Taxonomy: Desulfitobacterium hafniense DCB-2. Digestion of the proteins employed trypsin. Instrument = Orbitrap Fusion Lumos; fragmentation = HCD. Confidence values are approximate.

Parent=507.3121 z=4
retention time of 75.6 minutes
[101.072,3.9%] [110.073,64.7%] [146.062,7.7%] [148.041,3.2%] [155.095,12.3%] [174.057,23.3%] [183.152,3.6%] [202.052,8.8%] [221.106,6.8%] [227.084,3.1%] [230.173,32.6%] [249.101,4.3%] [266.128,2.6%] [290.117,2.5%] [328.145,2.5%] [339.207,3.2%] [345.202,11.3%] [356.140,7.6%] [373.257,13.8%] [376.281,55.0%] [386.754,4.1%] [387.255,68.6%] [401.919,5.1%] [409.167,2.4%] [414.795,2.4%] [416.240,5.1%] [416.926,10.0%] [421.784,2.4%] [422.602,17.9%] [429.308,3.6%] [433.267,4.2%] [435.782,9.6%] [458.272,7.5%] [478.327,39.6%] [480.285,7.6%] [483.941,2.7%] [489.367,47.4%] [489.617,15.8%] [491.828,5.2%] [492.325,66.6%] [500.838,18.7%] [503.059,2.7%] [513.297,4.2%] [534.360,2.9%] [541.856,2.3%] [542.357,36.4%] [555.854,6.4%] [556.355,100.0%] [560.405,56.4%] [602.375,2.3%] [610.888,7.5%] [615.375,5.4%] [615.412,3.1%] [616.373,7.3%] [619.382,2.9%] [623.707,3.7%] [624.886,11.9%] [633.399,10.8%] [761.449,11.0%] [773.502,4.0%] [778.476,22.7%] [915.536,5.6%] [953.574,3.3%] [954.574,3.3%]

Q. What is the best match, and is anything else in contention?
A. (tmt)-DAK(tmt)PLQHW(diox)ALK(tmt) 0.90

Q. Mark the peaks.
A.
m/z 376.281: y1
m/z 489.367: y2
m/z 560.405: y3
m/z 778.476: y4
m/z 915.536: y5
m/z 458.272: y5 2+
m/z 345.202: b1
m/z 416.240: b2
m/z 773.502: b3
m/z 387.255: b3 2+
m/z 435.782: b4 2+
m/z 492.325: b5 2+
m/z 556.355: b6 2+
m/z 624.886: b7 2+
m/z 416.926: b7 3+
m/z 489.617: b8 3+
m/z 513.297: b9 3+
m/z 761.449: y4-NH3
m/z 616.373: b7-NH3 2+
m/z 503.059: prec-NH3 4+
m/z 266.128: int QH
m/z 290.117: int W(diox)A
m/z 328.145: int HW(diox)-CO
m/z 339.207: int PLQ
m/z 356.140: int HW(diox)
m/z 429.308: int AK(tmt)
m/z 101.072: immonium Q
m/z 110.073: immonium H
m/z 230.173: tag ion

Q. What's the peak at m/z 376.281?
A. At m/z 376.281 the ion is y1, which denotes the last residue (K), charge 1+.

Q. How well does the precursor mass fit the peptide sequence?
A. Theory gives m/z 507.3068; the error is then +10.5 ppm.